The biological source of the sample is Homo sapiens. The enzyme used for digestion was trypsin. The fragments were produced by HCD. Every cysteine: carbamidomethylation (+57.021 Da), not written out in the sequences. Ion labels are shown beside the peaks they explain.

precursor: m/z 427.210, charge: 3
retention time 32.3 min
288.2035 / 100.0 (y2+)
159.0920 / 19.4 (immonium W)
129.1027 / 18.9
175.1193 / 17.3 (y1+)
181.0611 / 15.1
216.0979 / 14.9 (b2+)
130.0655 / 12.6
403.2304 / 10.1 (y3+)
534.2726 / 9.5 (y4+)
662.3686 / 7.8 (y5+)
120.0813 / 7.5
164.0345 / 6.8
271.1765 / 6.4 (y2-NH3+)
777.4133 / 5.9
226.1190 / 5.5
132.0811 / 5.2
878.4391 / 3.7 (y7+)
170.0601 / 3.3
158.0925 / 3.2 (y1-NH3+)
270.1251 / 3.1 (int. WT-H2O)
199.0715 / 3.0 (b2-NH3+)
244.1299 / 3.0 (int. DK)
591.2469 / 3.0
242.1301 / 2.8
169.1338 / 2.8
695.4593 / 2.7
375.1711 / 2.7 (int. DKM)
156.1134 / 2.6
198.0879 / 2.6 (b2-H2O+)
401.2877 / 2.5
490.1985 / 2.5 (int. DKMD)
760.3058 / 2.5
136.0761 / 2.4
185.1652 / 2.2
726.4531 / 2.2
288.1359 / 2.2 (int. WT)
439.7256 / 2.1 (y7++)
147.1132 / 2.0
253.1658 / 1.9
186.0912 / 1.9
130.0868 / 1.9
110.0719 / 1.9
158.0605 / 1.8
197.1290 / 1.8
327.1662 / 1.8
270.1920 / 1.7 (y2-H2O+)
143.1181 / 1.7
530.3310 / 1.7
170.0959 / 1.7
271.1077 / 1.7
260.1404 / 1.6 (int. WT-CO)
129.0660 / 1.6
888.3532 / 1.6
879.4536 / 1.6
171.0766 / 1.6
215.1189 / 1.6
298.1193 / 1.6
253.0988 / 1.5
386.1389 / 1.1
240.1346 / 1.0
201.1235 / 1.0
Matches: {"SQWTDKMDLR": "99%"}
Mods: none
Matched intensity: 60%
Backbone bonds with an ion: 7 of 9
Protein: DNA polymerase epsilon catalytic subunit A (POLE, Q07864)
Organism: Homo sapiens
Measured neutral mass: 1278.608 Da